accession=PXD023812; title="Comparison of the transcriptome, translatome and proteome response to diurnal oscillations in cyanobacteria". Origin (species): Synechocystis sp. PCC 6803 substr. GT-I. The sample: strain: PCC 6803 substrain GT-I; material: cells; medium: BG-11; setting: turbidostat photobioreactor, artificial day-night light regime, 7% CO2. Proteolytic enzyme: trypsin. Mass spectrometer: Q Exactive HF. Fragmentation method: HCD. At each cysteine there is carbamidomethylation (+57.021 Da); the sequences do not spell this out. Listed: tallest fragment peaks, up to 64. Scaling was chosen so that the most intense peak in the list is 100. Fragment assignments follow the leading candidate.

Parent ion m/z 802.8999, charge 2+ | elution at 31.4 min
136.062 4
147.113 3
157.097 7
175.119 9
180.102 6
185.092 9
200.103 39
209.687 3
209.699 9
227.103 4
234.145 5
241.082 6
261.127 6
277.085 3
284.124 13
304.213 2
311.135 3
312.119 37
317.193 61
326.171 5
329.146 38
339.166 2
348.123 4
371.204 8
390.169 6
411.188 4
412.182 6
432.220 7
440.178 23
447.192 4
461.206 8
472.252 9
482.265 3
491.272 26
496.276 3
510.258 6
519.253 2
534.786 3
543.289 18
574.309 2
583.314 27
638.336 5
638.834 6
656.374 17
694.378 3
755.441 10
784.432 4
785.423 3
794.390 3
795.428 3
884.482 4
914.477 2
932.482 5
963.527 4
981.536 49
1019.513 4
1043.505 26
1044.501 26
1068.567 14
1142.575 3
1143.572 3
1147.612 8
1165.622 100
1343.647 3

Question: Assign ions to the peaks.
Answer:
147.113: y1 +K
234.145: y2 +S
371.204: y3 +H
472.252: y4 +T
543.289: y5 +A
656.374: y6 +I
755.441: y7 +V
884.482: y8 +E
981.536: y9 +P
491.272: y9++
1068.567: y10 +S
534.786: y10++
1165.622: y11 +P
583.314: y11++
241.082: b2 +[-17.0265]-QE
312.119: b3 +A
440.178: b4 +Q
963.527: y9-H2O
482.265: y9-H2O++
1147.612: y11-H2O
574.309: y11-H2O++
638.336: y12-H2O++
638.834: y12-NH3++
1044.501: b10-H2O
284.124: a3
412.182: a4
794.390: precursor-NH3++
157.097: int(PS-CO)
185.092: int(PS)
200.103: int(AQ)
227.103: int(PE)
311.135: int(EAQ-H2O)
326.171: int(PEV)
329.146: int(EAQ)
411.188: int(PSPE)
510.258: int(PSPEV)

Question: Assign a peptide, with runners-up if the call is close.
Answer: [-17.0265]-QEAQPSPEVIATHSK
Match probability: 99%
Further peaks fit a co-eluting peptide: IM[+15.9949]EAVPANQLCGQR (2+), giving y1 175.119, b2 261.127, b3 390.169, b4 461.206, y9 1043.505, y10 1142.575